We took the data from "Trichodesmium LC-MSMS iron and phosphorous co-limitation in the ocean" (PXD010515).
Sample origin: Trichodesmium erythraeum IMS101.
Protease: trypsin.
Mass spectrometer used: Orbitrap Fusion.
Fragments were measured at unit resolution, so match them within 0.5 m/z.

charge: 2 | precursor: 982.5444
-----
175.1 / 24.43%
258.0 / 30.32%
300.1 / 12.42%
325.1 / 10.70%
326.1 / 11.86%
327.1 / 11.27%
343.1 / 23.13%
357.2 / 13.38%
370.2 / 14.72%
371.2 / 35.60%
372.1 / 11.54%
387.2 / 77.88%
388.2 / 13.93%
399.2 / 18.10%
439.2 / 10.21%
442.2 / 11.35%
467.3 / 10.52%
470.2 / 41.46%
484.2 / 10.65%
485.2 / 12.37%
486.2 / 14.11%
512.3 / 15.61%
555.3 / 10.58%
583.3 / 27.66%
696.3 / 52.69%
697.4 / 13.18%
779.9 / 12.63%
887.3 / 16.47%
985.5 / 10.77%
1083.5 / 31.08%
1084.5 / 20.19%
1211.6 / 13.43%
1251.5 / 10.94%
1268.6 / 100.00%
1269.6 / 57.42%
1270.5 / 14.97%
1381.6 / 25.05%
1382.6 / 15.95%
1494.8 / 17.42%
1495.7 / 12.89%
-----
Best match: ADAIVLLGQGTTQPIVPDR 0.99
PTMs: none; Formula: C86H146N24O28; Theoretical neutral mass: 1963.0738 Da; Precursor mass error: +0.2 ppm; Intensity explained: 77%; Backbone bonds with an ion: 10 of 18; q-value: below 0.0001; Protein: DUF218 domain-containing protein (Tery_4400, Q10WI6); Protein positions: 84-102; Observed mass: 1963.074 Da; Order not fixed by the main ion series: A1-A3, G10-I15, P17-D18
Fragment annotation:
y1 175.1
b3 258.0
a4 343.1
y3-NH3 370.2
b4 371.2
b4 iso1 372.1
y3 387.2
y3 iso1 388.2
a5 442.2
b5 470.2
y4 486.2
a6 555.3
b6 583.3
y6 or b7 696.3
y10 1083.5
y10 iso1 1084.5
y11 1211.6
y12-NH3 or b13-NH3 1251.5
y12 1268.6
y12 iso1 1269.6
y13 1381.6
y13 iso1 1382.6
y14 1494.8
y14 iso1 1495.7